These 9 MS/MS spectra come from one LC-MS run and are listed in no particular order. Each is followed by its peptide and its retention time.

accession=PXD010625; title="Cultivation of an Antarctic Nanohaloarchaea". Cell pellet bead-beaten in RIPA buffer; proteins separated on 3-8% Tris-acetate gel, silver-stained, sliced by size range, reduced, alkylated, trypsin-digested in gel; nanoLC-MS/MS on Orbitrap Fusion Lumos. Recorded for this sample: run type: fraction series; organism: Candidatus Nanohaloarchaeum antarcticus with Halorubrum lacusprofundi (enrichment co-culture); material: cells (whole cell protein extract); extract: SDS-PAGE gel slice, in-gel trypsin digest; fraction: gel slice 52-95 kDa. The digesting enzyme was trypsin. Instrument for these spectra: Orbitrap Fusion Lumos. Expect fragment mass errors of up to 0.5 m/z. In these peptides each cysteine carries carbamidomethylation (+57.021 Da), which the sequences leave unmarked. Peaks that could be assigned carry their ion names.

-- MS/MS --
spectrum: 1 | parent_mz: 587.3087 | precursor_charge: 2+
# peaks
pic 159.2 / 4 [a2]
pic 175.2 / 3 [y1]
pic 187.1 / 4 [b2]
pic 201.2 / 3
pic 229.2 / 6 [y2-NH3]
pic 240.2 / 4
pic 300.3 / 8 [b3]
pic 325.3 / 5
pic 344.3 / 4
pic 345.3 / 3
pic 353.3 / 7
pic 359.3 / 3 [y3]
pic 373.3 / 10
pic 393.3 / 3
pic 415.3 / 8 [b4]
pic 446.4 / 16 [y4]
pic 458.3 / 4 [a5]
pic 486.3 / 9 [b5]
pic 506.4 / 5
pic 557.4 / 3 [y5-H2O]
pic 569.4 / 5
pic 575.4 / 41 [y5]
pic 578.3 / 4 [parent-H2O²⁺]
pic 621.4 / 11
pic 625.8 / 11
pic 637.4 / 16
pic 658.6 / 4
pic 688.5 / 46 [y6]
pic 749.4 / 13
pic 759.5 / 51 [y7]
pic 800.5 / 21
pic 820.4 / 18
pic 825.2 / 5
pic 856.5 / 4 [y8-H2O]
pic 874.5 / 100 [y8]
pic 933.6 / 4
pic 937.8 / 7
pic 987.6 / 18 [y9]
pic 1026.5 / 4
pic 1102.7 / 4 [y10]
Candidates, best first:
#1 ADIDALESLAR, 99%
Retention time: 34.2 min

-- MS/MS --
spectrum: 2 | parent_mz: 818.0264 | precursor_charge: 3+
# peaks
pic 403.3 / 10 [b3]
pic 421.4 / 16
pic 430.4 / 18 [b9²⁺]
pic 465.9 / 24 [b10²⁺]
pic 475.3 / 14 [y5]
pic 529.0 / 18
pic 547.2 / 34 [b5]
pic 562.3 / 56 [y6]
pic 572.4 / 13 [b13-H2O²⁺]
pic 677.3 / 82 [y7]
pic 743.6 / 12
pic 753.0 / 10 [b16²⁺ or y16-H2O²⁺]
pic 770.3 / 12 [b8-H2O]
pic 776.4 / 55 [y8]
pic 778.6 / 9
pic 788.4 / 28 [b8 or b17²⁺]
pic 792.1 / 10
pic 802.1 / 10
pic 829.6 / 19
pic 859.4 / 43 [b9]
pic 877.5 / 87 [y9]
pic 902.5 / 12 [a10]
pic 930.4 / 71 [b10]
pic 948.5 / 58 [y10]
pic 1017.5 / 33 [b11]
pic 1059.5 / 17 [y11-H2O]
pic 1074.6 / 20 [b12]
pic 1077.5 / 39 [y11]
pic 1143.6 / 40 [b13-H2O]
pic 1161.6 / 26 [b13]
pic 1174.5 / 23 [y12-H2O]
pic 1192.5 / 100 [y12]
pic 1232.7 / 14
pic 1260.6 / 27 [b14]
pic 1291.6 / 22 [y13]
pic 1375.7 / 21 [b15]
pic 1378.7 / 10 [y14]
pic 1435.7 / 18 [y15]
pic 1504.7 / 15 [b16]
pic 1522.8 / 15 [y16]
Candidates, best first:
#1 RMDGSPGSAASGSVDEATVDSGGGER, 99%
Retention time: 24.5 min

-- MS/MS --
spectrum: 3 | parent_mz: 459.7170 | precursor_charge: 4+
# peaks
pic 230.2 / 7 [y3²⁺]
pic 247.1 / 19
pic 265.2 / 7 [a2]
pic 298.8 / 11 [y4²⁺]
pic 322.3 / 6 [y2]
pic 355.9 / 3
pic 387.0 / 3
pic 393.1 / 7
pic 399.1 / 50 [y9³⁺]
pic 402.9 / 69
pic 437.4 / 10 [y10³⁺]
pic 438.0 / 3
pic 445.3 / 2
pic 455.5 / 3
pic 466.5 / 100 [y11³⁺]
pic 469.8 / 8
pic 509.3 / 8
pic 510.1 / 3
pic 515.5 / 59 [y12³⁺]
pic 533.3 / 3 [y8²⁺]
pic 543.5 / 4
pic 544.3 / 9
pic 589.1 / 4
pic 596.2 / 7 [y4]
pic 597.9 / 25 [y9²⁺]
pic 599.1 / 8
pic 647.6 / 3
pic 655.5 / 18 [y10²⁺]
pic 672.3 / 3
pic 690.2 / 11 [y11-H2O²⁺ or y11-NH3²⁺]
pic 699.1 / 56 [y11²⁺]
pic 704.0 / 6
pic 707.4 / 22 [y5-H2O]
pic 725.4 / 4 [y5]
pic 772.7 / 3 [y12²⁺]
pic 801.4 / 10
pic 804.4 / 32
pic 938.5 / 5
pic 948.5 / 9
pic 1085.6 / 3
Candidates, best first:
#1 EYFSDERLAEHHFR, 99%
Retention time: 26.6 min

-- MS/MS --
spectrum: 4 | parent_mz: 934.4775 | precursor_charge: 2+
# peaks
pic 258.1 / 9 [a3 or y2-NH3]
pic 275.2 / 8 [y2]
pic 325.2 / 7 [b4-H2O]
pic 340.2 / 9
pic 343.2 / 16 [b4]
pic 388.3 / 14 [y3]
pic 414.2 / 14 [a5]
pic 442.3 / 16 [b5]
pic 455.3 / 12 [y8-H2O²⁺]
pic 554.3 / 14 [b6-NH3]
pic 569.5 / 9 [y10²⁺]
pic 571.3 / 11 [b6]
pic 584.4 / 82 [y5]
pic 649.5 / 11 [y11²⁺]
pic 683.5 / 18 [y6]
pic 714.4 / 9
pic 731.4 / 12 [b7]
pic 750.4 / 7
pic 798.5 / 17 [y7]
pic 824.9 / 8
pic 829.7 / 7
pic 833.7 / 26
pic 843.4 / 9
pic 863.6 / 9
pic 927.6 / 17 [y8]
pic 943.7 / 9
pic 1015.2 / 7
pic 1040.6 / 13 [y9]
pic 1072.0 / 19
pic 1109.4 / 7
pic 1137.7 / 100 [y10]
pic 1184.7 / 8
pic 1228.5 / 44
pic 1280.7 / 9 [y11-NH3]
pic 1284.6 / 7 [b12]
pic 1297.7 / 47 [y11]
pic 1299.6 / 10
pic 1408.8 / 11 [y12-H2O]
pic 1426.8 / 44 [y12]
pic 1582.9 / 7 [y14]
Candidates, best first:
#1 GDLGVECPLEDVPVIQK, 99%
Retention time: 35.8 min

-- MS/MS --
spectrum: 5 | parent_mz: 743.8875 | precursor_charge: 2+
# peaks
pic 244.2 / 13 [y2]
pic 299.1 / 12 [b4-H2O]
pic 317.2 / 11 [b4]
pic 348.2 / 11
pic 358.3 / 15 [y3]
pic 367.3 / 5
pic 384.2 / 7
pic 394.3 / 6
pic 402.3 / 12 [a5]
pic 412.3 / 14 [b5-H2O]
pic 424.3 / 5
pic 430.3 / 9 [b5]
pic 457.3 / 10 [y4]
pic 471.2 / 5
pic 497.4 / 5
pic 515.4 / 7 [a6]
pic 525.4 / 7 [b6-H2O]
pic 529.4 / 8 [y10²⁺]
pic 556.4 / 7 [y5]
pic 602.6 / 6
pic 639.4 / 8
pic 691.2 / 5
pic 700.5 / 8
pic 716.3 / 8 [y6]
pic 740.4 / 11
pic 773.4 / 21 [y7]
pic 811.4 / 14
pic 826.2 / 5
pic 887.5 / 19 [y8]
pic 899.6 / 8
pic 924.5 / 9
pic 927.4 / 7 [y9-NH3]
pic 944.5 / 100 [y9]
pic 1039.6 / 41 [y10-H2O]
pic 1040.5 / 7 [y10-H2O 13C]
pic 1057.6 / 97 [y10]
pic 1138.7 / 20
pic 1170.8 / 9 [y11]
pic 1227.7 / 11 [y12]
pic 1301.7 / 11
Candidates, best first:
#1 GTTGILGNGCVVNPK, 99%
Retention time: 29.3 min

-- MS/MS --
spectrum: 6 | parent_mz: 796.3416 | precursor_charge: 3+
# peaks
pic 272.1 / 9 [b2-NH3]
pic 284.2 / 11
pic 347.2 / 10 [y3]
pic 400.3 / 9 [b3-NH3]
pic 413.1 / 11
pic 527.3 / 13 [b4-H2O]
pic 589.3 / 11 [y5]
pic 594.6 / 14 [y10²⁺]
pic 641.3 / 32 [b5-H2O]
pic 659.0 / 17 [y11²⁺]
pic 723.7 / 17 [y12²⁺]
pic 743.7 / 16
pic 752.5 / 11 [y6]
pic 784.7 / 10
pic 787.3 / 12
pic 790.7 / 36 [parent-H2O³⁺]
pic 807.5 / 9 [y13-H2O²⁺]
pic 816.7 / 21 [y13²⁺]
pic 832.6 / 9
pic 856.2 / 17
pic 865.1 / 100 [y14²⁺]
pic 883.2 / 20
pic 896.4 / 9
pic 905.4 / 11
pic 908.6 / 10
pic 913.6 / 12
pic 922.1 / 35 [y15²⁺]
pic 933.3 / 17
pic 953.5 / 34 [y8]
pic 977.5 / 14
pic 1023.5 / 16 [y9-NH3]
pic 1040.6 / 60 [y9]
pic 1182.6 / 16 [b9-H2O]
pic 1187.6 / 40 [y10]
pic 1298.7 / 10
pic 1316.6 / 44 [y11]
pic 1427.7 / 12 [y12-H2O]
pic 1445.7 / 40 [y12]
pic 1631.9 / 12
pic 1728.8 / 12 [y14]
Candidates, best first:
#1 QCQQNPWEEFSSNYNKGDR, 99%
Retention time: 31.9 min

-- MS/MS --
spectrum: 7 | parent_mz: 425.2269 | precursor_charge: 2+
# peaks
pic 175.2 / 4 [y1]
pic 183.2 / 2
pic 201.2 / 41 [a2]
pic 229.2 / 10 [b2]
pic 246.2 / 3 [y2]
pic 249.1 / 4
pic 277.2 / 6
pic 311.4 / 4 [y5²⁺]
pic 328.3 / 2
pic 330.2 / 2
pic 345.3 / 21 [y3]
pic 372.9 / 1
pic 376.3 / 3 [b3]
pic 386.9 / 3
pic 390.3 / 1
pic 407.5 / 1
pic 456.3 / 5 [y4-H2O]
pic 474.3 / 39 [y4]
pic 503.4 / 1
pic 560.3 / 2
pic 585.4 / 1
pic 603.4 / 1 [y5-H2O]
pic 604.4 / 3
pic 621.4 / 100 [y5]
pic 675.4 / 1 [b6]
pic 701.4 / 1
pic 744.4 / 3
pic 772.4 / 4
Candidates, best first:
#1 DLFEVAR, 99%
Retention time: 32.2 min

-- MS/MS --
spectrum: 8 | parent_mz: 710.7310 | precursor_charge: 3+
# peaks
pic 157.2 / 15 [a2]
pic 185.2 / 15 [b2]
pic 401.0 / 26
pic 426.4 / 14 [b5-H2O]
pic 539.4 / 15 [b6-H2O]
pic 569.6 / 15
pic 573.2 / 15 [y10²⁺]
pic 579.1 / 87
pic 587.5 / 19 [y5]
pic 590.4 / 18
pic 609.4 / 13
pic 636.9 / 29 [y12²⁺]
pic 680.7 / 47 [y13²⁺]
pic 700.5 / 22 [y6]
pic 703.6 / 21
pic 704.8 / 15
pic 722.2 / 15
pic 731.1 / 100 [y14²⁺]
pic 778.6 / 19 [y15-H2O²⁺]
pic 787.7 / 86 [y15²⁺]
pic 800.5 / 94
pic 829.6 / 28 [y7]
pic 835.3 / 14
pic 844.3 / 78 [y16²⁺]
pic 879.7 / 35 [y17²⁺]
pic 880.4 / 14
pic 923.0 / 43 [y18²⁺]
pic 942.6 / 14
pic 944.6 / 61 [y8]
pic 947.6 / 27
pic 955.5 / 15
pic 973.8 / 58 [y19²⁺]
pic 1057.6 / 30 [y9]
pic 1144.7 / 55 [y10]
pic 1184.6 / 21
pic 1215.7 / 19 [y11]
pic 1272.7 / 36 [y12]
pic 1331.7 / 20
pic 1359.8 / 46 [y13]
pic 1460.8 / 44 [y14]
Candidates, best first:
#1 ALTSALLTSGASIDEINAVRK, 99%
Retention time: 34.6 min

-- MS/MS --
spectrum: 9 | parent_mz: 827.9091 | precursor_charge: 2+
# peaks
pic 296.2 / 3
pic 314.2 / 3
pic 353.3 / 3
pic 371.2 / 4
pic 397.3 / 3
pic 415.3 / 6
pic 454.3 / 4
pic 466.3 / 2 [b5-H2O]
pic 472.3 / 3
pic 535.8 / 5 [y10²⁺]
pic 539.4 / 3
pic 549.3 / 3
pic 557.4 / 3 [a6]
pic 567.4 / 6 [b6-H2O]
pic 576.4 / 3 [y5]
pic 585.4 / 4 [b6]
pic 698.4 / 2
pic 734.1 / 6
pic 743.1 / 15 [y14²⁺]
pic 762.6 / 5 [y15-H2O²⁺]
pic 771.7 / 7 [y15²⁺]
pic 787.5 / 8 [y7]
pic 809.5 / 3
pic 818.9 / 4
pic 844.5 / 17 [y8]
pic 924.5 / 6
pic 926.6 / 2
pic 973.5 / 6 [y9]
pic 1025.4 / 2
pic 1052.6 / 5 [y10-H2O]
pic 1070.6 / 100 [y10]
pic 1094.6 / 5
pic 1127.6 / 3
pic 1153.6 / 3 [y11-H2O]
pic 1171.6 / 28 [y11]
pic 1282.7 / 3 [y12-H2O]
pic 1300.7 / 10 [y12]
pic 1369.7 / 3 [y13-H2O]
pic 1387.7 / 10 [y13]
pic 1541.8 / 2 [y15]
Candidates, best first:
#1 IGPSETPEGPNCGLVK, 99%
Retention time: 27.9 min